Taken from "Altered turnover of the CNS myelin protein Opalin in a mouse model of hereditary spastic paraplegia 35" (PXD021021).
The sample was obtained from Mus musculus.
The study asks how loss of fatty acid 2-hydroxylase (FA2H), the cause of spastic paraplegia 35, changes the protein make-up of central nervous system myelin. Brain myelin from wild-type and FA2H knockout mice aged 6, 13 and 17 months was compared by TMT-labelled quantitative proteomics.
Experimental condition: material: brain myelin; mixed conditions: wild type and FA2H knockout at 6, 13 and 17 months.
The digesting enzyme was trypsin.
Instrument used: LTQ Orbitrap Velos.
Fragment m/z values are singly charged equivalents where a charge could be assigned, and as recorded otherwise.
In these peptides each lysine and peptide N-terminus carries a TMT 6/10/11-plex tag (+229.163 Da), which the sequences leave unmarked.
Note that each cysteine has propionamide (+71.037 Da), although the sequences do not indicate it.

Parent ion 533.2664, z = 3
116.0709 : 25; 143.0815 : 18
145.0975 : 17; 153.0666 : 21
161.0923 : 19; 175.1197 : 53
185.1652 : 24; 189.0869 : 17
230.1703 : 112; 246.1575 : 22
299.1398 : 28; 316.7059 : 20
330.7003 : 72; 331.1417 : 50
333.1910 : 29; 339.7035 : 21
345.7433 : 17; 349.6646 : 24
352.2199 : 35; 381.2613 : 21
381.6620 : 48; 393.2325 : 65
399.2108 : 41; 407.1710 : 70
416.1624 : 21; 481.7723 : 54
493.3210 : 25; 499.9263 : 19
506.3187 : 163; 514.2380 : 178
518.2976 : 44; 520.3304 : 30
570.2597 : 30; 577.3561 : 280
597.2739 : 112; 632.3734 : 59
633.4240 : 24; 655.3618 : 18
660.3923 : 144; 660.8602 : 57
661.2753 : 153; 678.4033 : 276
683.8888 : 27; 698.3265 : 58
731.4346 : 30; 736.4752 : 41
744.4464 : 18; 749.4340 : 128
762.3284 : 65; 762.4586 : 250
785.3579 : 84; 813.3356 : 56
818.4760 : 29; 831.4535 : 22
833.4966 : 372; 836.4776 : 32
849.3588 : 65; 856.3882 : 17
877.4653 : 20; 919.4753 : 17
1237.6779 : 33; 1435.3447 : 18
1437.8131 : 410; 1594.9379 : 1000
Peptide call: YLATASTM[+15.9949]DH[+15.9949]AR
Confidence: 90%
Other possibilities: nothing close
Modifications: oxidation on M8 and oxidation on H10; Molecular formula: C64[13C]4H109N18[15N]O23S; Calculated mass: 1596.7769 Da; Error: +0.3 ppm; Protein: Myelin basic protein (Mbp, P04370); Protein positions: 146-157; Species: Mus musculus; Residues the ladder does not order: none
Fragment annotation:
116.0709 : 25 [n/a]; 143.0815 : 18 [n/a]
145.0975 : 17 [n/a]; 153.0666 : 21 [n/a]
161.0923 : 19 [n/a]; 175.1197 : 53 [y1]
185.1652 : 24 [n/a]; 189.0869 : 17 [n/a]
230.1703 : 112 [intact tag]; 246.1575 : 22 [y2]
299.1398 : 28 [y5-CH4SO²⁺]; 316.7059 : 20 [n/a]
330.7003 : 72 [n/a]; 331.1417 : 50 [y5²⁺]
333.1910 : 29 [n/a]; 339.7035 : 21 [n/a]
345.7433 : 17 [n/a]; 349.6646 : 24 [y6-CH4SO²⁺]
352.2199 : 35 [n/a]; 381.2613 : 21 [n/a]
381.6620 : 48 [y6²⁺]; 393.2325 : 65 [b1]
399.2108 : 41 [y3]; 407.1710 : 70 [n/a]
416.1624 : 21 [n/a]; 481.7723 : 54 [n/a]
493.3210 : 25 [n/a]; 499.9263 : 19 [n/a]
506.3187 : 163 [b2]; 514.2380 : 178 [y4]
518.2976 : 44 [n/a]; 520.3304 : 30 [n/a]
570.2597 : 30 [n/a]; 577.3561 : 280 [b3]
597.2739 : 112 [y5-CH4SO]; 632.3734 : 59 [n/a]
633.4240 : 24 [n/a]; 655.3618 : 18 [n/a]
660.3923 : 144 [b4-H2O]; 660.8602 : 57 [n/a]
661.2753 : 153 [y5]; 678.4033 : 276 [b4]
683.8888 : 27 [n/a]; 698.3265 : 58 [y6-CH4SO]
731.4346 : 30 [b5-H2O]; 736.4752 : 41 [n/a]
744.4464 : 18 [n/a]; 749.4340 : 128 [b5]
762.3284 : 65 [y6]; 762.4586 : 250 [n/a]
785.3579 : 84 [y7-CH4SO]; 813.3356 : 56 [n/a]
818.4760 : 29 [b6-H2O]; 831.4535 : 22 [n/a]
833.4966 : 372 [n/a]; 836.4776 : 32 [b6]
849.3588 : 65 [y7]; 856.3882 : 17 [y8-CH4SO]
877.4653 : 20 [n/a]; 919.4753 : 17 [n/a]
1237.6779 : 33 [n/a]; 1435.3447 : 18 [n/a]
1437.8131 : 410 [n/a]; 1594.9379 : 1000 [n/a]